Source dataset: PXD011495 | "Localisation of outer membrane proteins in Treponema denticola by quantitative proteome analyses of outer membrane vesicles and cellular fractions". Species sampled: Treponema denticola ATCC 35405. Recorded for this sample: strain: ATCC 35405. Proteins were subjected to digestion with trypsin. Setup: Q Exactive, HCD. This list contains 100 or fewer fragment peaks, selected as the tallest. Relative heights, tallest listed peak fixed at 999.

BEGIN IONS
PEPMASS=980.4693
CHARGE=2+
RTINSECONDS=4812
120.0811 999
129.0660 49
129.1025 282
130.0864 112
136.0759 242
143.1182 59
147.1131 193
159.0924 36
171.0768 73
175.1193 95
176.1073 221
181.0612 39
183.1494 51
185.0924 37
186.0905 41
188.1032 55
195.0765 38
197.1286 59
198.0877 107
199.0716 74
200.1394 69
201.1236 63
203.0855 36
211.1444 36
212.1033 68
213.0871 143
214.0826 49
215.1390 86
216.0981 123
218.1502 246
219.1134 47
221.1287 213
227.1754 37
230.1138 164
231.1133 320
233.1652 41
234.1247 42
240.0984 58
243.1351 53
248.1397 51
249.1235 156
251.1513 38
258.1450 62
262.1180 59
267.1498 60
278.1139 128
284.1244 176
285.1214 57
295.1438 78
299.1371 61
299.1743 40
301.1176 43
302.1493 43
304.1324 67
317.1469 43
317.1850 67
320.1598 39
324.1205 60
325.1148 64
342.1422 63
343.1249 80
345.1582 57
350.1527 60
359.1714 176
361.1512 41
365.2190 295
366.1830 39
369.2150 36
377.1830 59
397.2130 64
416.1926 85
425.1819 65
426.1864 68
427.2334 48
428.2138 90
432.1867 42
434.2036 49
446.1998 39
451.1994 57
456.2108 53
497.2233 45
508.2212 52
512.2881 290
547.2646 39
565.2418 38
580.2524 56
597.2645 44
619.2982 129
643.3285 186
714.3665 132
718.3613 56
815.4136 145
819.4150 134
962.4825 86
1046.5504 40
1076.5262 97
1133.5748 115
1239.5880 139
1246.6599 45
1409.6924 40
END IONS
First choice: FTQSSGIYNFTAMFFAK (99%)
Modifications: none | Elemental formula: C93H130N20O25S | Mass error: +0.2 ppm | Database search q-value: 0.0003 | Protein's organism: Treponema denticola | Order taken from the database: F1-T2, G6-I7
Matched peaks: 120.08: Imm-F, 231.11: b2-H2O, 365.22: y3, 512.29: y4, 129.10: y1-H2O, 218.15: y2, 136.08: Imm-Y, 221.13: a2, 147.11: y1, 643.33: y5, 359.17: b3-H2O, 230.11: TQ internal, 249.12: b2, 815.41: y7, 1239.59: y10, 714.37: y6, 278.11: YN internal, 216.10: QS internal, 130.09: y1-NH3, 198.09: QS-H2O internal, 1076.53: y9, 962.48: y8, 295.14: FF internal, 200.14: y2-H2O, 212.10: TQ-H2O internal, 426.19: MFF internal, 304.13: TAM internal, 425.18: YNF internal, 201.12: y2-NH3, 258.15: SGI internal, 299.14: TQS-H2O internal, 267.15: FF-CO internal, 350.15: AMF internal, 262.12: NF internal, 377.18: b3, 451.20: FTAM internal, 188.10: QS-CO internal, 434.20: NFTA internal, 219.11: FA internal, 497.22: AMFF internal, 302.15: FTA-H2O internal, 317.15: TQS internal, 234.12: NF-CO internal, 1409.69: y12, 320.16: FTA internal, 366.18: FFA internal, 446.20: b4-H2O, 203.09: AM internal